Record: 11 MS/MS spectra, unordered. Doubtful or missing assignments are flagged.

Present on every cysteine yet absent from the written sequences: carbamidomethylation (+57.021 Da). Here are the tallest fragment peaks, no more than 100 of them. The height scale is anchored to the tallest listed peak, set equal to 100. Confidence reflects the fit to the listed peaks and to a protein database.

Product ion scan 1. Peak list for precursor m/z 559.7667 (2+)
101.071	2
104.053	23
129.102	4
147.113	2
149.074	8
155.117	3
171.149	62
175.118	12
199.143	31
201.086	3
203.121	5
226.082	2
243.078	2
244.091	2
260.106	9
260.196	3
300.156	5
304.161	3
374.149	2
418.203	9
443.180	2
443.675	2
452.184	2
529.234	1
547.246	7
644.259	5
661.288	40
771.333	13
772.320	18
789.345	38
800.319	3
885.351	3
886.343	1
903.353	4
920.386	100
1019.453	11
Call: VVMQNENER
Assignment confidence: 0.99
Mass error: +0.2 ppm | Explained intensity: 89% | Bond coverage: 8 of 8 | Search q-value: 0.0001 | Protein: Unconventional myosin-If (MYO1F, O00160) | Protein's organism: Homo sapiens
Assignments:
mz,ion
101.071,imm Q
104.053,imm M
171.149,a2
175.118,y1
199.143,b2
226.082,internal NE-H2O
244.091,internal NE
260.106,internal MQ
304.161,y2
374.149,internal MQN
418.203,y3
452.184,y7-NH3++
529.234,y4-H2O
547.246,y4
644.259,y5-NH3
661.288,y5
771.333,y6-H2O
772.320,y6-NH3
789.345,y6
903.353,y7-NH3
920.386,y7
1019.453,y8

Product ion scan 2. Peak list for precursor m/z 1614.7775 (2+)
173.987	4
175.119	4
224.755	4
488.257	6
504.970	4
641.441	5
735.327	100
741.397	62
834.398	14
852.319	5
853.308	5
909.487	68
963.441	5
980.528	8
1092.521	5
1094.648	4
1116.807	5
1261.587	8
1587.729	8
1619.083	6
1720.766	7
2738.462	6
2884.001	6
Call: FCTGGEAEPSPLGLLLSCGSGSAAPAPGVGQQR
Assignment confidence: 0.60
Assignments:
mz,ion
175.119,y1
488.257,y4
741.397,y7
852.319,b8
909.487,y9
980.528,y10

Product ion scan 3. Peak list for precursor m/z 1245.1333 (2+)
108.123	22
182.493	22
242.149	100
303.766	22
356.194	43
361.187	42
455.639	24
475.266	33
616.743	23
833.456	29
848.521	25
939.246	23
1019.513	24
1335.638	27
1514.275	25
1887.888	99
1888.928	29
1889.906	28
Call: LQNFVPIDLDEWWAQQFLAR
Assignment confidence: 0.60
Assignments:
mz,ion
242.149,b2
356.194,b3
361.187,internal NFV
833.456,y7

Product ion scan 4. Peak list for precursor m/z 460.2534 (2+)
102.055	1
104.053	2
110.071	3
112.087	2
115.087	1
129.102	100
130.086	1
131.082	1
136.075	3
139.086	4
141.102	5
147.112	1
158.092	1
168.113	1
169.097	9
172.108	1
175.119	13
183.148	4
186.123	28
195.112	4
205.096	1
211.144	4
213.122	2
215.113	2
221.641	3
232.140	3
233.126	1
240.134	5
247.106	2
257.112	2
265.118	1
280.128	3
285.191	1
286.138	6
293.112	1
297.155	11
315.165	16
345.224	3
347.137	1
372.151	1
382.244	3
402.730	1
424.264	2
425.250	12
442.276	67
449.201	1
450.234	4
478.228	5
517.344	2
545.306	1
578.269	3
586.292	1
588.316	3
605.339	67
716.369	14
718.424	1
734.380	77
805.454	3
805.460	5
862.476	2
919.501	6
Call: GKEYPLGR
Assignment confidence: 0.99
Mass error: -0.1 ppm | Explained intensity: 68% | Bond coverage: 7 of 7 | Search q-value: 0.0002
Assignments:
mz,ion
102.055,imm E
112.087,imm R-NH3
136.075,imm Y
158.092,y1-NH3
168.113,b2-H2O
169.097,b2-NH3
175.119,y1
183.148,internal PL-CO
186.123,b2
211.144,internal PL
215.113,y2-NH3
221.641,y4++
232.140,y2
265.118,internal EY-CO
293.112,internal EY
297.155,b3-H2O
315.165,b3
345.224,y3
424.264,y4-H2O
425.250,y4-NH3
442.276,y4
450.234,a4
478.228,b4
588.316,y5-NH3
605.339,y5
716.369,y6-H2O
734.380,y6
862.476,y7
919.501,parent

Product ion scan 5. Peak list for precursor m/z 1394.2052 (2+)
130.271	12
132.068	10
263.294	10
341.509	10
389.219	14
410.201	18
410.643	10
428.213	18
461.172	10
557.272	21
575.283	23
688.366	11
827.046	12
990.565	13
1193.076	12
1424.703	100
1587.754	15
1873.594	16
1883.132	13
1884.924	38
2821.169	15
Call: EGLQFIQSPLSYPGTQEQYAVYLR
Assignment confidence: 0.90
Mass error: +1.5 ppm | Explained intensity: 61% | Bond coverage: 6 of 23 | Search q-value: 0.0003 | Protein: Zinc finger CCCH domain-containing protein 7A (ZC3H7A, Q8IWR0) | Protein's organism: Homo sapiens
Assignments:
mz,ion
410.201,b4-H2O
428.213,b4
557.272,b5-H2O
575.283,b5
688.366,b6
1424.703,y12
1587.754,y13
1884.924,y16

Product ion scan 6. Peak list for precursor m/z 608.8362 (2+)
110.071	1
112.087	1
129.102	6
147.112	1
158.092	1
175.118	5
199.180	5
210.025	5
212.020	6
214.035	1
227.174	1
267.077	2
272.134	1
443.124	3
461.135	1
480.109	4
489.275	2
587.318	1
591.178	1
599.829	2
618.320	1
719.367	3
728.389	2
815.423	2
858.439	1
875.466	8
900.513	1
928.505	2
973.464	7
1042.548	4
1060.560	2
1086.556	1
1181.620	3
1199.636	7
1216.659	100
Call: LIDRTESLNR
Assignment confidence: 0.99
Mass error: +0.6 ppm | Explained intensity: 78% | Bond coverage: 8 of 9 | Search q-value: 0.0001 | Protein: Lymphocyte-specific protein 1 (LSP1, P33241) | Protein's organism: Homo sapiens
Assignments:
mz,ion
112.087,imm R-NH3
158.092,y1-NH3
175.118,y1
199.180,a2
227.174,b2
272.134,y2-NH3
489.275,y4
599.829,parent-H2O++
618.320,y5
719.367,y6
728.389,b6
815.423,b7
858.439,y7-NH3
875.466,y7
900.513,a8
928.505,b8
973.464,y8-NH3
1042.548,b9
1086.556,y9-NH3
1216.659,parent

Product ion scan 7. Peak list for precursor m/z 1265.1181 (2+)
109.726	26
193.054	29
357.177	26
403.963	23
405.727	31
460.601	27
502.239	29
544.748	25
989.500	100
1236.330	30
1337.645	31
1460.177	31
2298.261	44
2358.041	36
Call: YLQDLLMESVNFSPANLSSTGSR
Assignment confidence: 0.60
Assignments:
mz,ion
357.177,internal LQD
502.239,b4-H2O
989.500,y10
1337.645,y13

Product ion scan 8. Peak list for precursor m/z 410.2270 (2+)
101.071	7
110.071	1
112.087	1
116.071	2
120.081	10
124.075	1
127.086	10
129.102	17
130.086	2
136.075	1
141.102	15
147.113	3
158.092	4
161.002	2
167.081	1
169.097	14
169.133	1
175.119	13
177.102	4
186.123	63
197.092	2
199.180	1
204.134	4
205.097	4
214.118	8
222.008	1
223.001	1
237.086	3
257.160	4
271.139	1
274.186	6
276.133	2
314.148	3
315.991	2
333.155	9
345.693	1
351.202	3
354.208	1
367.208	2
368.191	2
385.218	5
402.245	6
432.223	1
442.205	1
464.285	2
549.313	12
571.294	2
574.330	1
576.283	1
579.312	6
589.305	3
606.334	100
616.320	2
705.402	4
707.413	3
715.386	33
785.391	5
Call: NVGFQVR
Assignment confidence: 0.99
Mass error: -0.5 ppm | Explained intensity: 64% | Bond coverage: 6 of 6 | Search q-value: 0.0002 | Protein: ATP-dependent RNA helicase DHX30 (DHX30, Q7L2E3) | Protein's organism: Homo sapiens
Assignments:
mz,ion
101.071,imm Q
112.087,imm R-NH3
120.081,imm F
158.092,y1-NH3
175.119,y1
177.102,internal GF-CO
186.123,a2
197.092,b2-NH3
205.097,internal GF
214.118,b2
257.160,y2-NH3
271.139,b3
274.186,y2
276.133,internal FQ
333.155,internal GFQ
385.218,y3-NH3
402.245,y3
432.223,internal VGFQ
549.313,y4
589.305,y5-NH3
606.334,y5
705.402,y6

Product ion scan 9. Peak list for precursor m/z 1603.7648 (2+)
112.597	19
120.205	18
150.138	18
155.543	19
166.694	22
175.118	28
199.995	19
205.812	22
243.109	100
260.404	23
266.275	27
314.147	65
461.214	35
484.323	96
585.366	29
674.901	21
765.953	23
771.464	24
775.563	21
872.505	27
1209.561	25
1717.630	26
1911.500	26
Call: NQAFIEMNTEEAANTMVNYYTSVTPVLR
Assignment confidence: 0.90
Mass error: +2.8 ppm | Explained intensity: 55% | Bond coverage: 8 of 27 | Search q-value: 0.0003 | Protein: Polypyrimidine tract-binding protein 1 (PTBP1, P26599) | Protein's organism: Homo sapiens
Assignments:
mz,ion
175.118,y1
243.109,b2
314.147,b3
461.214,b4
484.323,y4
585.366,y5
771.464,y7
872.505,y8

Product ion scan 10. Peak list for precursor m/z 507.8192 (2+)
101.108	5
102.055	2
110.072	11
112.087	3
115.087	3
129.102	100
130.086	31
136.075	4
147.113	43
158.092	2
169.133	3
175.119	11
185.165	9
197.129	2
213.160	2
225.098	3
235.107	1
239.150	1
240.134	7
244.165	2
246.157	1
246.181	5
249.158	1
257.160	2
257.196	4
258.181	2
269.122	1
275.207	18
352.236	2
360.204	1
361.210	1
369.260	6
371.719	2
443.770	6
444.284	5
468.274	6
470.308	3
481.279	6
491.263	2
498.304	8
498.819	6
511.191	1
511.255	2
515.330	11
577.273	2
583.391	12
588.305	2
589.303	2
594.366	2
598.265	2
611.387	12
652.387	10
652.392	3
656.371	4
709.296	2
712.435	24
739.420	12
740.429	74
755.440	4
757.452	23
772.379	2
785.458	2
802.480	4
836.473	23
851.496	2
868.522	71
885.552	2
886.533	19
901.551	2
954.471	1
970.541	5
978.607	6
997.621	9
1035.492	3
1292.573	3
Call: LVRELEKK
Assignment confidence: 0.99
Mass error: +0.5 ppm | Explained intensity: 65% | Bond coverage: 7 of 7 | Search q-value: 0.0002 | Protein: Small ribosomal subunit protein eS7 (RPS7, P62081) | Protein's organism: Homo sapiens
Assignments:
mz,ion
101.108,imm K
102.055,imm E
112.087,imm R-NH3
129.102,y1-H2O
130.086,y1-NH3
147.113,y1
185.165,a2
213.160,b2
257.196,y2-H2O
258.181,y2-NH3
275.207,y2
352.236,b3-NH3
369.260,b3
470.308,a4
481.279,b4-NH3
498.304,b4
583.391,a5
594.366,b5-NH3
611.387,b5
712.435,a6
740.429,b6
785.458,y6-NH3
802.480,y6
851.496,b7-NH3
868.522,b7
901.551,y7

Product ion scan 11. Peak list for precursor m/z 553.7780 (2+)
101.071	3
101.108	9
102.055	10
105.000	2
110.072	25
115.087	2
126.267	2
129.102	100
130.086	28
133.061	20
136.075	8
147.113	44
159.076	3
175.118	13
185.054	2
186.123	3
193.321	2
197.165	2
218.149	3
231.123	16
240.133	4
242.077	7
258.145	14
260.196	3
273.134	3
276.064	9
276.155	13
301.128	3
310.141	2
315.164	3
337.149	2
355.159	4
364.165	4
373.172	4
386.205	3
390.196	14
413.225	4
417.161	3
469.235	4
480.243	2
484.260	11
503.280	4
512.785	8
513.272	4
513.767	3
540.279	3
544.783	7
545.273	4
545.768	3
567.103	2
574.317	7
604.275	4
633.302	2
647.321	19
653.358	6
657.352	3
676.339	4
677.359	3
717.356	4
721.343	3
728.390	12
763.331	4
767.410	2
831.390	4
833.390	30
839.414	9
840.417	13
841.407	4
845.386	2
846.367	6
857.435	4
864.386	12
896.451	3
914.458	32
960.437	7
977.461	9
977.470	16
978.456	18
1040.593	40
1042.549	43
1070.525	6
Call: KGEAM[Oxidation]ALNEK
Assignment confidence: 0.95
Mass error: -2.1 ppm | Explained intensity: 47% | Bond coverage: 9 of 9 | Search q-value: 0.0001
Assignments:
mz,ion
101.108,a1
102.055,imm E
129.102,y1-H2O
130.086,y1-NH3
147.113,y1
186.123,b2
258.145,y2-H2O
276.155,y2
315.164,b3
373.172,y3-NH3
386.205,b4
390.196,y3
469.235,b5-CH4SO
503.280,y4
540.279,b6-CH4SO
544.783,parent-H2O++
545.273,parent-NH3++
574.317,y5
604.275,b6
653.358,b7-CH4SO
657.352,y6-CH4SO
717.356,b7
721.343,y6
728.390,y7-CH4SO
831.390,b8
857.435,y8-CH4SO
914.458,y9-CH4SO
960.437,b9
978.456,y9

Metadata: The sample material stems from Homo sapiens. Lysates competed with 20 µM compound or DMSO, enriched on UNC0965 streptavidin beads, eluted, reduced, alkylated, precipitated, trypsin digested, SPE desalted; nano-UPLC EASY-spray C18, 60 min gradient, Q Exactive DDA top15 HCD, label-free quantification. The digestion used trypsin. The experiment used Q Exactive as its mass spectrometer. Fragment m/z values are singly charged equivalents where a charge could be assigned, and as recorded otherwise.